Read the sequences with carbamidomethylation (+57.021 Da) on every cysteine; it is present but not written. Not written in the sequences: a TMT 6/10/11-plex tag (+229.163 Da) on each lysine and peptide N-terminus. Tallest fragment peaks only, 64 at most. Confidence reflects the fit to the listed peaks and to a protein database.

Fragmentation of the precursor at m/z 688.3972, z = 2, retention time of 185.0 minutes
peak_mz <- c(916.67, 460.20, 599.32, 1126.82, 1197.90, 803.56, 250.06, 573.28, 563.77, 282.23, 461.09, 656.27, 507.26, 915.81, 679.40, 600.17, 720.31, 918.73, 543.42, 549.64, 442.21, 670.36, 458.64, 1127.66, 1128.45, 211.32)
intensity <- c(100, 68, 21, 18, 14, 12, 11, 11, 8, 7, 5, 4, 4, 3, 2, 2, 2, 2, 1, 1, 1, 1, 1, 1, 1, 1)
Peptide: ALELFLPIAC
Chance of being right: 0.99
Other candidates: n/a
Formula: C62[13C]4H107N12[15N]O16S
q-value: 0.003
Protein's organism: Paratrimastix pyriformis
Neutral mass: 1374.780 Da
Stretches of unproven order: A1-E3, P7-I8
Peak labels: b6 at 916.67, y4 at 460.20, b8 at 1126.82, b9 at 1197.90, b5 at 803.56, y2 at 250.06, y5 at 573.28, y4 iso1 at 461.09, b4 at 656.27, parent-H2O 2+ at 679.40, b3 at 543.42, y4-H2O at 442.21, b8 iso1 at 1127.66

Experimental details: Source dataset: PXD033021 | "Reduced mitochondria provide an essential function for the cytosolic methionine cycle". Sampled organism(s): Paratrimastix pyriformis. Experimental condition: material: cells; tmt channels: differential centrifugation subcellular fractions (LOPIT). The digesting enzyme was trypsin. Fragmentation by CID; spectra measured on Orbitrap Fusion. Fragment m/z values are accurate only to about 0.5.